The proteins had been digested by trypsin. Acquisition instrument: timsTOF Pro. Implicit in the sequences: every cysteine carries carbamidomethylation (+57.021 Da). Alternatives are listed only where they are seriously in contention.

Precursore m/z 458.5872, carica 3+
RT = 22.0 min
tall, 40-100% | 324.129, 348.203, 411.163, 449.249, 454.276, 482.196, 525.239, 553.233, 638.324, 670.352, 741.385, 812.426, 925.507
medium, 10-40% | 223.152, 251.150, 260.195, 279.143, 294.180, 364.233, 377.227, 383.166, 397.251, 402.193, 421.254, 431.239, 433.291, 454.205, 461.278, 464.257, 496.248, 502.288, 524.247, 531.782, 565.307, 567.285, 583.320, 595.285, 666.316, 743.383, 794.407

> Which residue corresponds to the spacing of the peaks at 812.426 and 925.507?
The spacing of 113.081 matches leucine or isoleucine (L/I), whose residue mass is 113.084.

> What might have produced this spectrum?
- TPLHIAASEGHLK [near certain]

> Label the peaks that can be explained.
int. LH (251.150) | y2 (260.195) | b3-H2O (294.180) | int. EGH (324.129) | int. PLH (348.203) | int. LHI (364.233) | y3 (397.251) | int. SEGH (411.163) | a4 (421.254) | b4-H2O (431.239) | b4 (449.249) | y4 (454.276) | y10^2 (531.782) | y5-H2O (565.307) | y5 (583.320) | y6 (670.352) | y7 (741.385) | y8-H2O (794.407) | y8 (812.426) | y9 (925.507)

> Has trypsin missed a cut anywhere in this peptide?
There are none.

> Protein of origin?
asparaginase (A0A8C7R3K3, Oncorhynchus mykiss), residues 377 to 389 (not unique: other genes encoding it, 4).

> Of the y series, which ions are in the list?
y2, y3, y4, y5, y6, y7, y8, y9 and y10.

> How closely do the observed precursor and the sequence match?
With a calculated m/z of 458.5894, the error comes to -4.7 ppm.